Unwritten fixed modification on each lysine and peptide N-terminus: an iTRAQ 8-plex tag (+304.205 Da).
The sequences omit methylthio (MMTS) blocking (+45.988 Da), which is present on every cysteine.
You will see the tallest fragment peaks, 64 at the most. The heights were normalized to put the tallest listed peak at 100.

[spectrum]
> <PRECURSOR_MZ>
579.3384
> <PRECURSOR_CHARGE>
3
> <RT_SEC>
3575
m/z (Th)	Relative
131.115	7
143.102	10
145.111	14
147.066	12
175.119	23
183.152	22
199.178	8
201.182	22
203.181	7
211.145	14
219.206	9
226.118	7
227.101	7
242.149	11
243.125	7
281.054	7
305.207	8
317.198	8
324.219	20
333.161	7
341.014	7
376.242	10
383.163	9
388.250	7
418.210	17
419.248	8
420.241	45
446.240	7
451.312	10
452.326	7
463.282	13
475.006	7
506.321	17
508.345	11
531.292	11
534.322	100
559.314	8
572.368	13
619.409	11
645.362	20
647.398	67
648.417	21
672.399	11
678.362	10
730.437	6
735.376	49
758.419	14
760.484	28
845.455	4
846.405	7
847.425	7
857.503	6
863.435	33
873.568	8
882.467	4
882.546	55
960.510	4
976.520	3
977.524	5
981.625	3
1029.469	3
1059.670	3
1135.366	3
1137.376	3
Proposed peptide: TGALLLQGFIQDR
Probability: 0.99
Runners-up: none in contention
Chemical formula: C71[13C]7H130N21[15N]O22
Calculated mass: 1734.9935 Da
Precursor error: -0.1 ppm
Backbone bonds with an ion: 10 of 12
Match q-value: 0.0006
Source protein: Apoptosis regulator BAX (BAX, Q07812)
Protein positions: 22-34
Residues the ladder does not order: T1-G2, Q11-D12
Interpreted peaks: {"y1": 175.12, "internal-LQ": 242.15, "y3": 418.21, "internal-LQGF": 446.24, "b2": 463.28, "a3": 506.32, "y4": 531.29, "b3": 534.32, "a4": 619.41, "b4": 647.40, "y5": 678.36, "y6": 735.38, "b5": 760.48, "y7-NH3": 846.41, "y7": 863.44, "b6": 873.57, "y8": 976.52}

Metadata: This sample is of Homo sapiens origin. Experimental condition: strain: Calu-3; material: cells. Proteolysis was carried out with trypsin. The data come from TripleTOF 5600.